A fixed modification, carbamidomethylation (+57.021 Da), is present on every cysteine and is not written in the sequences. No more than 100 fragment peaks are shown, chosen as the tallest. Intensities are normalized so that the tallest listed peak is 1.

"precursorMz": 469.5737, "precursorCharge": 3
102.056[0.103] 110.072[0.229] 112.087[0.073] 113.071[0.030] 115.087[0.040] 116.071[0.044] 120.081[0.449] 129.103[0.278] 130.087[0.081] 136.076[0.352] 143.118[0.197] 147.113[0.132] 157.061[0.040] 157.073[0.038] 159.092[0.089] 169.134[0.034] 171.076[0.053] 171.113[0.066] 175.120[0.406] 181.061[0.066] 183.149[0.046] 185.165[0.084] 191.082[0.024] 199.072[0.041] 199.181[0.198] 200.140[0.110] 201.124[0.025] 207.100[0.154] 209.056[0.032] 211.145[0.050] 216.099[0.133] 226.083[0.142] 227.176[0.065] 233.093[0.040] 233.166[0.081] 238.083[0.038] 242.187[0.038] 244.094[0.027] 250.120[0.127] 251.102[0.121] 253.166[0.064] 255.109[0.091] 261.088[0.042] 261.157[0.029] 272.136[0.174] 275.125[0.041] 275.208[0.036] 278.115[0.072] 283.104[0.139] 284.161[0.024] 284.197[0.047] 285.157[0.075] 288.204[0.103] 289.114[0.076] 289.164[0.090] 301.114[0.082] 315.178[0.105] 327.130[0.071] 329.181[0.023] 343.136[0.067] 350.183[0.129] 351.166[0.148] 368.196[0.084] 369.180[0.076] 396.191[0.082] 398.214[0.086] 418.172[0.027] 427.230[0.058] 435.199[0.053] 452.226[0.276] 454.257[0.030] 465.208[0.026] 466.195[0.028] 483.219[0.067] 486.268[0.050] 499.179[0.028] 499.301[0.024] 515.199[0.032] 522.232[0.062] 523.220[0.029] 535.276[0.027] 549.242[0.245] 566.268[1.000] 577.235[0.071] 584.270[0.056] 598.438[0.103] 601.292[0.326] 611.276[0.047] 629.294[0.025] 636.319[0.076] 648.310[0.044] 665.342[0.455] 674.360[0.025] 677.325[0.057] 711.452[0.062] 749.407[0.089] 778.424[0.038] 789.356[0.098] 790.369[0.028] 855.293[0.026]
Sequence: ENGISGALVNYNR
Reliability: secure
Mods: none
Chemical formula: C59H95N19O21
Monoisotopic mass: 1405.6950 Da
Share of listed intensity explained: 42%
Precursor neutral mass: 1405.699 Da
Peak labels: 566.268 [y4], 665.342 [y5], 175.120 [y1], 136.076 [imm. Y], 452.226 [y3], 549.242 [y4-NH3], 272.136 [y2-NH3], 226.083 [b2-H2O], 283.104 [b3-H2O], 216.099 [a2], 102.056 [a1], 289.164 [y2], 396.191 [b4-H2O], 301.114 [b3], 285.157 [int(NGI)], 112.087 [imm. R-NH3], 483.219 [b5-H2O], 435.199 [y3-NH3], 611.276 [b7-H2O], 284.197 [int(ALV)], 648.310 [y5-NH3], 275.125 [y4-NH3(2+)], 778.424 [y6], 244.094 [b2], 629.294 [b7], 329.181 [int(ISGA)]
Another precursor seems to contribute: IRTDDMGILIITHHNK [z=4] - 147.113 [y1], 261.157 [y2], 398.214 [y3], 486.268 [b4], 535.276 [y4], 601.292 [b5], 636.319 [y5], 749.407 [y6], 789.356 [b7]

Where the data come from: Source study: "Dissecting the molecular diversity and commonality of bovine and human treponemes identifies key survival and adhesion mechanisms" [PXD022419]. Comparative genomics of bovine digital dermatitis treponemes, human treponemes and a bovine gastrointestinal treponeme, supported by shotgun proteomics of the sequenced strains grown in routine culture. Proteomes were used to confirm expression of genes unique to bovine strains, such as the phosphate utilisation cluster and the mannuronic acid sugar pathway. Protein cleavage by trypsin. The instrument used was Q Exactive.